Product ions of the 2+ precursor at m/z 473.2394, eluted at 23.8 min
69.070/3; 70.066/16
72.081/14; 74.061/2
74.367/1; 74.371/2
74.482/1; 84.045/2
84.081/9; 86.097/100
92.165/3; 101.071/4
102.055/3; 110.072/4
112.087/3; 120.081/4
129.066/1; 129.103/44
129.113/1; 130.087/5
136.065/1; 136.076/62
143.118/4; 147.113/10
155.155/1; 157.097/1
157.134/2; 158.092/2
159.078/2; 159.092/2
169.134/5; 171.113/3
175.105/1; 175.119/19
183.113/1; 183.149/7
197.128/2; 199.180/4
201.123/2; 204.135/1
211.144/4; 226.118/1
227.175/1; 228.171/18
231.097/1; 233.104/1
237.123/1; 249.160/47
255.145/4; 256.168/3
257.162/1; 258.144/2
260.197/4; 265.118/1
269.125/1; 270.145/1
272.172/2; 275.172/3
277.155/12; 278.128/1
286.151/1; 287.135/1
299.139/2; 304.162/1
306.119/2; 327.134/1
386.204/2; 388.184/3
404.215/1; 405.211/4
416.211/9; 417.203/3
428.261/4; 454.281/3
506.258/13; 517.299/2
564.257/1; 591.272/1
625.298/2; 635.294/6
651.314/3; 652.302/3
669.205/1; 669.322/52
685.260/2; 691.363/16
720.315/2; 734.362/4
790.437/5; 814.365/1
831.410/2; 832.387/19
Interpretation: IYYTTER
Reliability: very high
Calculated mass: 944.4603 Da
Mass error: +4.1 ppm
Matched intensity: 56%
Backbone bonds with an ion: 6 of 6
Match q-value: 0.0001
Source protein: Inositol 1,4,5-trisphosphate-gated calcium channel ITPR1 (Itpr1, P11881)
Measured neutral mass: 944.464 Da
Peak annotations: 175.119 = y(1), 304.162 = y(2), 405.211 = y(3), 506.258 = y(4), 669.322 = y(5), 832.387 = y(6), 277.155 = b(2), 158.092 = y(1)-NH3, 286.151 = y(2)-H2O, 287.135 = y(2)-NH3, 388.184 = y(3)-NH3, 651.314 = y(5)-H2O, 652.302 = y(5)-NH3, 249.160 = a(2), 231.097 = int(TE), 237.123 = int(YT-CO), 265.118 = int(YT), 299.139 = int(YY-CO), 327.134 = int(YY), 74.061 = immonium T, 84.045 = immonium E-H2O, 86.097 = immonium L/I, 102.055 = immonium E, 112.087 = immonium R-NH3, 129.113 = immonium R, 136.076 = immonium Y

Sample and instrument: This sample is of Mus musculus origin. Recorded for this sample: material: brain tryptic digest; dose: 100 ng peptide injected. Proteins were cut into peptides with trypsin. Measured on Q Exactive (HCD).